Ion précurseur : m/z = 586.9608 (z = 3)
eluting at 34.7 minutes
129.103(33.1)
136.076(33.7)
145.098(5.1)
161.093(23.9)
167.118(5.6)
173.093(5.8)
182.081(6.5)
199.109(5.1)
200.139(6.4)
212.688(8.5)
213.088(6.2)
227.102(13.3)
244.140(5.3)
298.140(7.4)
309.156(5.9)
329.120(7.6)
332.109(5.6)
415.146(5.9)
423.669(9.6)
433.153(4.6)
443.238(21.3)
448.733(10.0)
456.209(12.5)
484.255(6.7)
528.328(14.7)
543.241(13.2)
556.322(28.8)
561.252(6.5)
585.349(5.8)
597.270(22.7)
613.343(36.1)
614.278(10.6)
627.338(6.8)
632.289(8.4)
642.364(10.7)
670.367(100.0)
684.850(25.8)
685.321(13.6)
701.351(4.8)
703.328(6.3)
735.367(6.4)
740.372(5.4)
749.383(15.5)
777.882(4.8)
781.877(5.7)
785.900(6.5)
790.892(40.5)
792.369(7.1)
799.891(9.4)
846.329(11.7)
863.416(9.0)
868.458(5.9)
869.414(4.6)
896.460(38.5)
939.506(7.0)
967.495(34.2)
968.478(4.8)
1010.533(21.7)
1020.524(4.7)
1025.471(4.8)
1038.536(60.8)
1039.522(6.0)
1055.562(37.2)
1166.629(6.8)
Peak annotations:
161.09  y2 +AA
792.37  y8
863.42  y9 +A
244.14  b2 +SR
443.24  b4 +AQ
556.32  b5 +L
613.34  b6 +G
670.37  b7 +G
896.46  b9 +PE
448.73  b9²⁺
967.50  b10 +A
484.26  b10²⁺
1038.54  b11 +A
1166.63  b12 +K
627.34  b13²⁺ +S
684.85  b14²⁺ +D
749.38  b15²⁺ +E
799.89  b16²⁺ +T
703.33  y7-H2O
1020.52  b11-H2O
740.37  b15-H2O²⁺
790.89  b16-H2O²⁺
528.33  a5
585.35  a6
939.51  a10
145.10  internal TA-CO
173.09  internal TA
199.11  internal PE-CO
200.14  internal AK
227.10  internal PE
298.14  internal PEA
332.11  internal SDE
ID: SRAQLGGPEAAKSDETAA
Probability: 0.99
Modifications: none; Theoretical neutral mass: 1757.8544 Da; Mass error: +3.5 ppm; Share of listed intensity explained: 62%; Bond coverage: 13 of 17; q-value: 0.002; Protein: Heat shock protein beta-1 (HSPB1, P04792); Location: 187-204; Measured neutral mass: 1757.861 Da

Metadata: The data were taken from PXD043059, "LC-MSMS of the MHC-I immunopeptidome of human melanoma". organism=Homo sapiens. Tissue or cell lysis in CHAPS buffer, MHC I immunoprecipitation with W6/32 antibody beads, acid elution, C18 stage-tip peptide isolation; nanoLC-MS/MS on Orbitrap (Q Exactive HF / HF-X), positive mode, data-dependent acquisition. Experimental condition: extract: MHC class I immunoprecipitated peptides. Prep note: protease digestion skipped.